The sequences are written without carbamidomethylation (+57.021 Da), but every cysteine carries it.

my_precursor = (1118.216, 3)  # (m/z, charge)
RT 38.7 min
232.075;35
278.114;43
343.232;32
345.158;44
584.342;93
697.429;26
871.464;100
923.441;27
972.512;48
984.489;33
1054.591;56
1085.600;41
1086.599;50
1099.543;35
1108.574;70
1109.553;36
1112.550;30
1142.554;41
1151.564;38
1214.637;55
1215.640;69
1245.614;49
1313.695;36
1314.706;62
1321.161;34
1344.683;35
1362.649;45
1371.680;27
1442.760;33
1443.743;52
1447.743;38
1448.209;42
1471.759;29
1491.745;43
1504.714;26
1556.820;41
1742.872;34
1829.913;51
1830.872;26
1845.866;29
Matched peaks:
mz,ion
343.232,y3 +PVK
584.342,y6 +PGS
697.429,y7 +I
984.489,y10 +GDD
1245.614,y12 +FN
1344.683,y13 +V
1491.745,y14 +F
1151.564,y21^2+
1321.161,y24^2+ +PNK
1371.680,y25^2+ +T
278.114,b2 +YN
923.441,b8
1142.554,y21-18^2+
1112.550,precursor-17^3+
Likeliest peptide: YNVSFTPNKPGEYNIHFVFNGDDIPGSPVK, fairly confident
Modified residues: none | Monoisotopic mass: 3351.6200 Da | Bonds covered: 12 of 29 | Observed mass: 3351.626 Da | Residues whose order the peaks leave open: Y1-N2, V3-F5, P7-N8, P10-H16, F19-N20, G21-D23, P25-S27, P28-K30

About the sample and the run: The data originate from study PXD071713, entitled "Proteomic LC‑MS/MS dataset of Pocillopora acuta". The sample derives from Pocillopora acuta. Conditions of this sample: material: whole larvae (pool of 10); time: planula larva. Protein digestion was performed with trypsin. Spectra from Q Exactive HF, fragmentation method HCD.